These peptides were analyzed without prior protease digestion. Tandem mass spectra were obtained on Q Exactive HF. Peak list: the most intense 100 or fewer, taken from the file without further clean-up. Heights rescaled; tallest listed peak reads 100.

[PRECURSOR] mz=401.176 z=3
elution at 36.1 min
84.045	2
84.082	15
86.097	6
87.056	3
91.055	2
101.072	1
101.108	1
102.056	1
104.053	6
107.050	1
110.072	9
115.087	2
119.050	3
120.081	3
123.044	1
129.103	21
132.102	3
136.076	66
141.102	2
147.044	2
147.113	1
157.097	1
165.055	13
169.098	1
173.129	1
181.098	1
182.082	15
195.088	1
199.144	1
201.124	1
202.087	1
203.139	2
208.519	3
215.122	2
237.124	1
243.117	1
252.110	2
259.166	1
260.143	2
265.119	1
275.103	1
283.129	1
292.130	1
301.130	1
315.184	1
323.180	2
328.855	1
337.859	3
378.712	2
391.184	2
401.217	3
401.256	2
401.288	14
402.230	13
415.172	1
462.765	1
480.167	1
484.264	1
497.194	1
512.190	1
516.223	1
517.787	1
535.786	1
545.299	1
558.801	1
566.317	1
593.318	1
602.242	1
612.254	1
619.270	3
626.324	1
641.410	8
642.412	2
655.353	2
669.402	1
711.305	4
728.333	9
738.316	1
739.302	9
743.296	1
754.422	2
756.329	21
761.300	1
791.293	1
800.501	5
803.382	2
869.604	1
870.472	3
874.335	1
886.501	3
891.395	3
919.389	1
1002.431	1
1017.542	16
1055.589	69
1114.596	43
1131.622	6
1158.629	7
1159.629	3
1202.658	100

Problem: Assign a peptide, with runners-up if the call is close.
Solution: KMMNGGHYTY
Assignment confidence: 0.99
Alternative assignments: n/a

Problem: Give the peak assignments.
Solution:
84.082: imm K-17
87.056: imm N
101.108: a1
104.053: imm M
110.072: imm H
136.076: imm Y
182.082: y1
243.117: b2-17
252.110: internal-GGH
260.143: b2
265.119: y2-18
283.129: y2
292.130: y4^2
301.130: b6-18^2
391.184: b3
415.172: internal-GGHY
602.242: b6-17
619.270: b6
728.333: a7
738.316: b7-18
739.302: b7-17
756.329: b7
891.395: a8
919.389: b8
1002.431: b9-18

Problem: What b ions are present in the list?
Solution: b2, b3, b6, b7 and b8.

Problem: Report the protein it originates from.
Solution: Parkinson disease protein 7 (PARK7, Q99497), residues 132 to 141.

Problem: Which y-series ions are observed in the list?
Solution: y1, y2 and y4.